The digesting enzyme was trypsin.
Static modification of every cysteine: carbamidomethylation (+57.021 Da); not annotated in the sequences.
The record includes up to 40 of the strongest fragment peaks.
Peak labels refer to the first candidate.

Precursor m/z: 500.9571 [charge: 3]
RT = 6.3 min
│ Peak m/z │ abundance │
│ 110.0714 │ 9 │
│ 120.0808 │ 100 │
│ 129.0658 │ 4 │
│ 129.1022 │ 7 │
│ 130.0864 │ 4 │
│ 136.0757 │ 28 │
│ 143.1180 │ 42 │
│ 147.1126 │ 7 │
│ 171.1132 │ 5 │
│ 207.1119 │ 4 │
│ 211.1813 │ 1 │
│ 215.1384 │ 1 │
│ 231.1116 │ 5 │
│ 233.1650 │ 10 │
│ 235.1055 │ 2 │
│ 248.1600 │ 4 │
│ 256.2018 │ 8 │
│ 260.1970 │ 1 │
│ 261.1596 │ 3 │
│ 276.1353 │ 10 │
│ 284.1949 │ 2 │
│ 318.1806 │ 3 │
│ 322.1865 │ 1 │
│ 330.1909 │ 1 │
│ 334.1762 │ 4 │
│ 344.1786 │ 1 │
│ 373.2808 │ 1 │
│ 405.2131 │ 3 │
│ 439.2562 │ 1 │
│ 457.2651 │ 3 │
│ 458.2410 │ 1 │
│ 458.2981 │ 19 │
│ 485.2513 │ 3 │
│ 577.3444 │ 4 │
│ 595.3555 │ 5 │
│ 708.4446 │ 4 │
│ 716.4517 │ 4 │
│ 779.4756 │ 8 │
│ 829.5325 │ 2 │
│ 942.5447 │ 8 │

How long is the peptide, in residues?
It contains 14 residues.

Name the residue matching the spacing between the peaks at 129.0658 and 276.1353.
Observed 147.0695, residue mass 147.0684, matched to phenylalanine (F).

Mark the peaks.
147.1126 y1 +K, 248.1600 y2 +T, 458.2981 y4 +PL, 595.3555 y5 +H, 708.4446 y6 +I, 779.4756 y7 +A, 942.5447 y8 +Y, 129.0658 b2 +GA, 276.1353 b3 +F, 129.1022 y1-H2O, 130.0864 y1-NH3, 577.3444 y5-H2O, 143.1180 int(LG-CO), 171.1132 int(LG), 207.1119 int(YA-CO), 215.1384 int(LT), 233.1650 int(FL-CO), 235.1055 int(YA), 261.1596 int(FL), 284.1949 int(LGI), 318.1806 int(FLG), 322.1865 int(AIH), 334.1762 int(GIY), 405.2131 int(GIYA), 485.2513 int(YAIH), 110.0714 immonium H, 120.0808 immonium F, 136.0757 immonium Y

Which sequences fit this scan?
- GAFLGIYAIHPLTK	confident, 99%

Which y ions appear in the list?
y1, y2, y4, y5, y6, y7 and y8.

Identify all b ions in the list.
b2 and b3.